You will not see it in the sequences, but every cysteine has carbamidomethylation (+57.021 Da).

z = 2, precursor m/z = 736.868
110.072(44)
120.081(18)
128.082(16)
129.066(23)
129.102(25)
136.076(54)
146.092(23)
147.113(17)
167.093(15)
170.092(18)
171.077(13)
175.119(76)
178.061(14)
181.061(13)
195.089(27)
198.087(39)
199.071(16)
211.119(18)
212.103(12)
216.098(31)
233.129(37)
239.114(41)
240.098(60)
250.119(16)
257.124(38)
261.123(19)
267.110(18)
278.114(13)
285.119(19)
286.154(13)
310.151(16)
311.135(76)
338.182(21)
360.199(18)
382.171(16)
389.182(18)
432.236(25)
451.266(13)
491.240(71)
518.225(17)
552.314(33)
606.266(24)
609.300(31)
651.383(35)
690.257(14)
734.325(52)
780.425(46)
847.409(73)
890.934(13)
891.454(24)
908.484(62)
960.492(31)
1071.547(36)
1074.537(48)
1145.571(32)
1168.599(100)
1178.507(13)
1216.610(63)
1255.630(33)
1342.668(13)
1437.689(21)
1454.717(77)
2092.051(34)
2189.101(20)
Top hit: QQAANLIQDMGQR, probability 99%
Molecular formula: C59H101N21O21S | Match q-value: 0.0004 | Observed mass: 1471.721 Da
Ion assignments: 175.12 -> y1, 239.11 -> b2-H2O, 240.10 -> b2-NH3, 257.12 -> b2, 286.15 -> y2-NH3, 310.15 -> b3-H2O, 311.14 -> b3-NH3, 360.20 -> y3, 382.17 -> b4-NH3, 491.24 -> y4, 606.27 -> y5, 609.30 -> b6-NH3, 734.33 -> y6, 847.41 -> y7, 960.49 -> y8, 1074.54 -> y9, 1145.57 -> y10, 1216.61 -> y11

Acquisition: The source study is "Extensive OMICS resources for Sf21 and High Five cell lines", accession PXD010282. Species in the dataset: Spodoptera frugiperda and Trichoplusia ni. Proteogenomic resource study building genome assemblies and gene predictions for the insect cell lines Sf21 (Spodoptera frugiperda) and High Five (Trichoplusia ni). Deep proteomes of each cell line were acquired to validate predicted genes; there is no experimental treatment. Protease: trypsin. The peak lists were processed by MaxQuant, which moves fragments of known charge to their 1+ m/z.